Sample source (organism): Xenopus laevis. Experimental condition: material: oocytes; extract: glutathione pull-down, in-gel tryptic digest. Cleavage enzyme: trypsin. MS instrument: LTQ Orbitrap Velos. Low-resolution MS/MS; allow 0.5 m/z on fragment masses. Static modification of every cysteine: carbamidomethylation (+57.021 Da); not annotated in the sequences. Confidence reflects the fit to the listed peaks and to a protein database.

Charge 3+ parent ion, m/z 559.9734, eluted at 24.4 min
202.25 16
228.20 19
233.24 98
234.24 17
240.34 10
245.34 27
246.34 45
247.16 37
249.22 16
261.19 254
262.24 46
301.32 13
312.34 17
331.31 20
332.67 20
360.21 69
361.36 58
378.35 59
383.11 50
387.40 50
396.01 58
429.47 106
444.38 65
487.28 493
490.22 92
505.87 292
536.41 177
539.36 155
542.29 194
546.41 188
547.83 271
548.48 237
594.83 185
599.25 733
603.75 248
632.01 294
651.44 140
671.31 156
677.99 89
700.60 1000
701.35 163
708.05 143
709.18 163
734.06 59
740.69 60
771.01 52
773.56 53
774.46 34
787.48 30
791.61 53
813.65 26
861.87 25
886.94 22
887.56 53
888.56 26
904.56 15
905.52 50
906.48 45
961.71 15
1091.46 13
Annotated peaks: 490.22 = y4, 905.52 = y8, 1091.46 = y10 +SV, 546.41 = y10^2, 709.18 = y14^2, 261.19 = b2 +IF, 360.21 = b3 +V, 773.56 = b8, 887.56 = b9 +N, 594.83 = b12^2 +TTV, 700.60 = y14-H2O^2, 378.35 = b8-H2O^2, 536.41 = b11-H2O^2, 708.05 = b14-H2O^2, 233.24 = a2, 774.46 = b8 M+1, 888.56 = b9 M+1
Rank 1: IFVGGLSVNTTVEDVK
ID confidence: 99%
Modifications: none | Precursor mass error: -0.1 ppm | Backbone bonds with an ion: 6 of 15 | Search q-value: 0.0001